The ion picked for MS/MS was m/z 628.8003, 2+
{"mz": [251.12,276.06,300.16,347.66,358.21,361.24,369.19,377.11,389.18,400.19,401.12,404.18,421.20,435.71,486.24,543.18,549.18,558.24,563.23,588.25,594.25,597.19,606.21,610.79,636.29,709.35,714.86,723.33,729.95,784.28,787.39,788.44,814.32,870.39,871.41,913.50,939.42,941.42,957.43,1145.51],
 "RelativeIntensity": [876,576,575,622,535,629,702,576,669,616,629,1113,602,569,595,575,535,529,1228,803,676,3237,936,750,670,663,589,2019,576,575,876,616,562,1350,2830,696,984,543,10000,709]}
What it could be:
* LWSFSC[Carbamidomethyl]DLTK 0.99
Mods: carbamidomethylation on C6 | Monoisotopic mass: 1255.5907 Da | Matched intensity: 40% | Bonds covered: 5 of 9 | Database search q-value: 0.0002 | Protein: Dynein axonemal intermediate chain 4 (Dnai4, E9PYY5) | Protein positions: 434-443 | Species: Mus musculus | Measured neutral mass: 1255.586 Da | Stretches of unproven order: L1-W2, C6-D7, L8-K10
Fragment ions: 300.16 [b2], 361.24 [y3], 369.19 [b3-H2O], 435.71 [y7++], 636.29 [y5], 723.33 [y6], 870.39 [y7], 939.42 [y8-H2O], 957.43 [y8]

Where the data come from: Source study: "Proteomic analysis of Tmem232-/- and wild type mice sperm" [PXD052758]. Sample source (organism): Mus musculus. The digestion used trypsin. The experiment used timsTOF Pro as its mass spectrometer. Fragment peaks have been charge-reduced to 1+ wherever their charge could be determined.